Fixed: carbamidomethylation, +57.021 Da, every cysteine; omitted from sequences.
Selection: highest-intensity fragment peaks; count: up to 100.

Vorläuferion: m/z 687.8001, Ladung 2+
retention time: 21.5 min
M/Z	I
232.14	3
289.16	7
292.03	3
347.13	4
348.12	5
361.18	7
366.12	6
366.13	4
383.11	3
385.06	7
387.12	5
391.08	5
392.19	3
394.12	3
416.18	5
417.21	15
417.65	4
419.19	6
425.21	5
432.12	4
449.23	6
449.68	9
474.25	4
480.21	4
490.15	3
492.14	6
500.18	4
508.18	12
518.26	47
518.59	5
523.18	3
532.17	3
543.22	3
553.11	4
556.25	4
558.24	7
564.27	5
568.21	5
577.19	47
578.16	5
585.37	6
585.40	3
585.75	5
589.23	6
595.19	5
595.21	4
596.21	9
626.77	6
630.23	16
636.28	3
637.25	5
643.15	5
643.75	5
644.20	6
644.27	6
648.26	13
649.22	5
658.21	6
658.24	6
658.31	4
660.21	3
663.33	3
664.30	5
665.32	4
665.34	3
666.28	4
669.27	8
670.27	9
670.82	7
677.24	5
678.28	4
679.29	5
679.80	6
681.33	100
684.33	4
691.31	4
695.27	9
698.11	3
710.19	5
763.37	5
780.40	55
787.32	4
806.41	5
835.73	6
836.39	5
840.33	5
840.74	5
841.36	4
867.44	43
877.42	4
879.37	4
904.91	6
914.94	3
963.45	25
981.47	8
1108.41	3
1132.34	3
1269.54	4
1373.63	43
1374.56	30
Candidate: DDYNSVYTQGGR, near certain
Modifications: none | Chemical formula: C57H83N17O23 | Monoisotopic mass: 1373.5848 Da | Mass error: +0.6 ppm | Cleavages seen: 8 of 11 | Protein: TonB-dependent receptor (CCNA_03227, A0A0H3CB54) | Taxon: Caulobacter vibrioides | Measured neutral mass: 1373.586 Da | Residues the ladder does not order: D1-Y3, G11-R12
Labelled peaks:
* 681.33 = y6
* 780.40 = y7
* 518.26 = y5
* 577.19 = b5-18
* 867.44 = y8
* 963.45 = y9-18
* 417.21 = y4
* 508.18 = b4
* 981.47 = y9
* 289.16 = y3
* 679.80 = prec-17^2 isotope
* 578.16 = b5-17
* 425.21 = y8-18^2
* 763.37 = y7-17
* 564.27 = y10-17^2
* 677.24 = b6-17
* 664.30 = y6-17
* 679.29 = prec-17^2
* 595.21 = b5
* 366.13 = a3
* 663.33 = y6-18
* 490.15 = b4-18
* 232.14 = y2
* 394.12 = b3

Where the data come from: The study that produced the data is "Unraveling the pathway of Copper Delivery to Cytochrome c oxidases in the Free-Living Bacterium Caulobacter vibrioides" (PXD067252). The material is from Caulobacter vibrioides NA1000. Protease used: trypsin. Instrument used: timsTOF Pro.